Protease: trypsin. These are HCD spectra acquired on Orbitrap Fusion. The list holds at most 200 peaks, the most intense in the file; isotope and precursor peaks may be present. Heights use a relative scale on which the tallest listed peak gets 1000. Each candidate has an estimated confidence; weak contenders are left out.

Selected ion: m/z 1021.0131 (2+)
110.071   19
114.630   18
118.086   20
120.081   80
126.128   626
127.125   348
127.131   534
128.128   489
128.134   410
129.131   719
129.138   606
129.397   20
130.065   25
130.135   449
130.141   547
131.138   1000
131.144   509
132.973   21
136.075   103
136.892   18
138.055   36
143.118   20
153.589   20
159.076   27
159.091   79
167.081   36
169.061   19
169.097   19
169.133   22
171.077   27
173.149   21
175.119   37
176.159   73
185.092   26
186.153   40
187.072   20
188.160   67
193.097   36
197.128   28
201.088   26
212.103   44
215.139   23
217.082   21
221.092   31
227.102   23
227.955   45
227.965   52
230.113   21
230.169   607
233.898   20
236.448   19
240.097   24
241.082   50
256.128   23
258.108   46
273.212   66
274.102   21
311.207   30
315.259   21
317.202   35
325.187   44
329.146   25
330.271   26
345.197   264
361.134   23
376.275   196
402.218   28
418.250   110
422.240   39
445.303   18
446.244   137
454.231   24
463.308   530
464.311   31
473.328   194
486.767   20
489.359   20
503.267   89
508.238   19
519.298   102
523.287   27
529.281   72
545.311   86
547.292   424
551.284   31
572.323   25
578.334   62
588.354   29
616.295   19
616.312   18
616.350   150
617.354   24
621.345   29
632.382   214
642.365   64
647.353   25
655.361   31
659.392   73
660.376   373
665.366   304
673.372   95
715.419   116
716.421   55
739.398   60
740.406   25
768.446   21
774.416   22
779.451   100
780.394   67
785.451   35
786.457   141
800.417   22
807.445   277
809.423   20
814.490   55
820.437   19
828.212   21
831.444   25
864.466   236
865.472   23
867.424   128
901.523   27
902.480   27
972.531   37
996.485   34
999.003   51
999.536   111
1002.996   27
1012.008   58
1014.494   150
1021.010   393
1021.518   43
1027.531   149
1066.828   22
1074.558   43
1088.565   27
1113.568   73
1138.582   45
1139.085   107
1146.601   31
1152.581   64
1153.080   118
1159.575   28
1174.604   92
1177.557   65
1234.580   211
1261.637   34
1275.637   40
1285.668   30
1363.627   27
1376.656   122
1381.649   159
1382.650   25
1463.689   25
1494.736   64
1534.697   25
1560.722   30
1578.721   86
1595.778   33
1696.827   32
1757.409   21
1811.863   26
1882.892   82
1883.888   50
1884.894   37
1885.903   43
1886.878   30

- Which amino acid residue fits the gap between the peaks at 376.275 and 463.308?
  The gap amounts to 87.033; the matching residue is serine (S) at residue mass 87.032.

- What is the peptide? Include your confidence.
  (tmt)-DTTLFGYFSDSDSK(tmt)
Estimated confidence: 99%

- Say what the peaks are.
  376.275 = y1, 463.308 = y2, 578.334 = y3, 665.366 = y4, 780.394 = y5, 867.424 = y6, 1014.494 = y7, 1177.557 = y8, 1234.580 = y9, 1381.649 = y10, 1494.736 = y11, 1595.778 = y12, 1696.827 = y13, 345.197 = b1, 446.244 = b2, 547.292 = b3, 660.376 = b4, 807.445 = b5, 864.466 = b6, 1027.531 = b7, 1174.604 = b8, 1261.637 = b9, 1376.656 = b10, 1463.689 = b11, 1578.721 = b12, 647.353 = y4-18, 996.485 = y7-18, 1363.627 = y10-18, 529.281 = b3-18, 642.365 = b4-18, 317.202 = a1, 418.250 = a2, 519.298 = a3, 632.382 = a4, 779.451 = a5, 999.536 = a7, 1146.601 = a8, 1012.008 = p-18^2+, 1021.010 = p^2+, 193.097 = internal-GY-28, 197.128 = internal-TL-18, 215.139 = internal-TL, 221.092 = internal-GY, 120.081 = immonium F, 136.075 = immonium Y, 230.169 = tag ion, 126.128 = reporter ion, 127.125 = reporter ion, 127.131 = reporter ion, 128.128 = reporter ion, 128.134 = reporter ion, 129.131 = reporter ion, 129.138 = reporter ion, 130.135 = reporter ion, 130.141 = reporter ion, 131.138 = reporter ion, 131.144 = reporter ion, 464.311 = y2 isotope, 865.472 = b6 isotope, 1021.518 = p^2+ isotope, 1382.650 = y10 isotope

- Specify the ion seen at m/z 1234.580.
  m/z 1234.580 corresponds to y9, i.e. the last 9 residues (GYFSDSDSK), charge 1+.

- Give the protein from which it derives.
  Protein disulfide-isomerase (Q9TWZ1), residues 151 to 164 (other genes whose proteins hold it: 1).

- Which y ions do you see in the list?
  y1, y2, y3, y4, y5, y6, y7, y8, y9, y10, y11, y12 and y13.